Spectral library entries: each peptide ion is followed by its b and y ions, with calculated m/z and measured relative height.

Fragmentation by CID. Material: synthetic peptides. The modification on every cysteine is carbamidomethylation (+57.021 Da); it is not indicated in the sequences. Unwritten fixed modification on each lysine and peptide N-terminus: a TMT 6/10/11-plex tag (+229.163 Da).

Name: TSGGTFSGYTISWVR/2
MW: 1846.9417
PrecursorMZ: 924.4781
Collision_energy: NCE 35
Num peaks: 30
274.187 7 y2
331.218 39 b1
418.250 18 b2
460.267 36 y3
475.271 18 b3
491.261 11 y8++
532.293 21 b4
547.299 43 y4
633.341 46 b5
658.835 11 y11++
660.383 39 y5
687.346 29 y12++
715.857 7 y13++
759.373 32 y14++
761.430 68 y6
780.409 57 b6
867.441 68 b7
981.515 18 y8
1068.547 36 y9
1087.526 82 b9
1188.573 71 b10
1215.616 32 y10
1301.657 50 b11
1316.663 50 y11
1373.685 43 y12
1388.690 100 b12
1430.706 36 y13
1517.738 61 y14
1574.769 18 b13
1673.837 64 b14

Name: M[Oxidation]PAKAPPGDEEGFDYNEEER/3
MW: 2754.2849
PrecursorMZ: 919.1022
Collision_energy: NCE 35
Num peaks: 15
420.180 11 y6++
487.299 22 b5++
670.376 56 b9++
799.418 22 b11++
839.353 89 y6
891.858 56 y15++
901.463 11 b13++
927.377 67 y16++
958.977 56 b14++
973.591 22 b5
1158.470 33 y9
1190.051 100 y19++
1226.573 22 b18++
1416.555 44 y11
1782.709 22 y15

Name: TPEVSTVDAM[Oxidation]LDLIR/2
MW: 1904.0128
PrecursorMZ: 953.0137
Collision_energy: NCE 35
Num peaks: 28
288.203 2 y2
331.218 35 b1
401.287 35 y3
516.314 4 y4
557.313 28 b3
629.398 7 y5
656.382 20 b4
674.861 1 y12++
743.414 11 b5
776.433 3 y6
787.908 3 y14++
844.461 12 b6
847.471 59 y7
943.530 10 b7
962.498 6 y8
1058.557 100 b8
1061.566 6 y9
1129.594 10 b9
1162.614 6 y10
1249.646 17 y11
1276.629 3 b10
1348.714 12 y12
1389.713 2 b11
1477.757 1 y13
1504.740 14 b12
1574.809 51 y14
1617.824 3 b13
1730.908 5 b14

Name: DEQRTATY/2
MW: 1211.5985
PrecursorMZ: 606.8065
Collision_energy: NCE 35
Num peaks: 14
182.081 3 y1
283.129 15 y2
345.197 74 b1
379.703 41 b4++
430.227 13 b5++
434.712 3 y7++
465.746 33 b6++
474.240 100 b2
516.270 56 b7++
611.315 3 y5
739.373 79 y6
758.399 3 b4
868.416 56 y7
930.484 3 b6

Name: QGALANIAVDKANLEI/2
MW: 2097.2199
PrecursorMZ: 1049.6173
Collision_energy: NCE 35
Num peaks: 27
415.250 6 b2
486.287 6 b3
599.371 9 b4
670.409 9 b5
714.917 3 y11++
750.435 3 y12++
770.467 18 b11++
784.451 21 b6
805.985 6 b12++
806.977 3 y13++
842.496 3 y14++
863.007 9 b13++
871.006 6 y15++
897.536 18 b7
916.567 47 y6
919.549 26 b14++
968.573 21 b8
984.070 53 b15++
1031.593 100 y7
1067.641 12 b9
1130.662 6 y8
1182.668 32 b10
1201.699 12 y9
1314.783 3 y10
1428.826 3 y11
1499.863 3 y12
1741.006 3 y15

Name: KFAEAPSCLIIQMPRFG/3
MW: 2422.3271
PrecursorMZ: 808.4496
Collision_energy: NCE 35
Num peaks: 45
294.218 3 b1++
367.752 7 b2++
368.184 1 y6++
379.209 2 y3
403.270 11 b3++
467.792 58 b4++
476.262 29 y4
481.268 3 y8++
503.310 47 b5++
537.810 7 y9++
551.837 7 b6++
587.428 8 b1
595.353 14 b7++
607.302 32 y5
617.825 2 y10++
661.341 29 y11++
675.368 64 b8++
709.868 13 y12++
731.910 100 b9++
734.497 26 b2
735.361 60 y6
745.386 9 y13++
788.452 91 b10++
845.426 34 y15++
848.445 66 y7
909.023 26 b12++
934.576 21 b4
961.529 45 y8
974.544 13 b13++
1005.613 39 b5
1023.070 2 b14++
1074.613 17 y9
1101.121 3 b15++
1102.666 1 b6
1174.655 1 b16++
1189.698 2 b7
1234.644 5 y10
1321.676 7 y11
1349.729 1 b8
1418.728 21 y12
1462.813 5 b9
1489.765 6 y13
1575.897 1 b10
1618.808 2 y14
1689.845 1 y15

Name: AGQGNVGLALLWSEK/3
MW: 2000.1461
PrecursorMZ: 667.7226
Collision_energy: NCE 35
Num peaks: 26
301.207 4 b1
376.276 95 y1
389.718 5 y4++
446.260 4 y5++
486.287 4 b3
502.803 7 y6++
505.318 100 y2
538.321 4 y7++
543.309 4 b4
592.350 96 y3
594.863 7 y8++
623.374 15 y9++
657.352 9 b5
729.930 2 y11++
756.420 18 b6
778.430 91 y4
813.442 25 b7
822.470 16 y13++
850.980 2 y14++
891.514 16 y5
926.526 5 b8
997.563 13 b9
1004.598 4 y6
1075.635 2 y7
1110.647 15 b10
1223.731 15 b11

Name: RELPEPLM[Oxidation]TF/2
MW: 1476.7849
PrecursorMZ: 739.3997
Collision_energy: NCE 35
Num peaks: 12
386.271 11 b1
427.750 11 b5++
515.314 22 b2
532.819 44 b7++
606.336 67 b8++
624.306 78 y5
628.398 33 b3
656.860 44 b9++
850.401 22 y7
854.493 100 b5
963.486 22 y8
1064.630 22 b7

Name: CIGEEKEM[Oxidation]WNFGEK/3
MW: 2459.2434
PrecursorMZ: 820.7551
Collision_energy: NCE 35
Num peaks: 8
376.276 33 y1
562.340 33 y3
652.850 100 b7++
689.349 33 b4
709.408 33 y4
876.428 33 b10++
949.963 33 b11++
1036.032 33 y13++

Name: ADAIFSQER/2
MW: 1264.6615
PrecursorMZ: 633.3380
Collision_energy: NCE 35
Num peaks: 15
301.207 9 b1
304.162 1 y2
416.234 76 b2
432.220 2 y3
487.271 20 b3
519.252 9 y4
600.355 50 b4
666.321 16 y5
747.424 41 b5
779.405 12 y6
834.456 16 b6
850.442 100 y7
962.514 13 b7
965.469 24 y8
1091.557 33 b8

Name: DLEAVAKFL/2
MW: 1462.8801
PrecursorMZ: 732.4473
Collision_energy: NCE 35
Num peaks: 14
345.197 31 b1
458.281 16 b2
587.324 50 b3
593.366 100 b7++
636.428 20 y3
658.361 42 b4
666.900 68 b8++
707.465 49 y4
757.429 35 b5
806.534 26 y5
828.466 19 b6
877.571 49 y6
1006.613 25 y7
1119.698 32 y8

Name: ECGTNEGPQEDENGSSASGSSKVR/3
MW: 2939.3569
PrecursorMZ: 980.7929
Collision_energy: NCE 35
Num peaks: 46
359.213 6 b1
403.258 1 y5++
431.769 3 y6++
475.285 5 y7++
510.804 3 y8++
519.243 5 b2
554.320 6 y9++
576.265 5 b3
597.836 5 y10++
626.346 9 y11++
631.445 3 y3
677.313 10 b4
683.368 26 y12++
718.477 3 y4
747.889 100 y13++
791.356 25 b5
805.509 28 y5
862.531 15 y6
869.924 9 y15++
920.398 58 b6
933.953 8 y16++
949.563 20 y7
1010.990 45 y18++
1020.600 10 y8
1074.472 1 b8
1075.512 9 y19++
1107.632 12 y9
1132.533 5 y20++
1183.057 2 y21++
1194.664 7 y10
1202.531 14 b9
1211.568 10 y22++
1251.685 11 y11
1291.583 21 y23++
1331.573 16 b10
1334.096 10 b22++
1365.728 10 y12
1383.630 31 b23++
1446.600 47 b11
1494.771 6 y13
1575.643 10 b12
1609.798 7 y14
1689.686 4 b13
1738.840 4 y15
1833.740 1 b15
1866.899 1 y16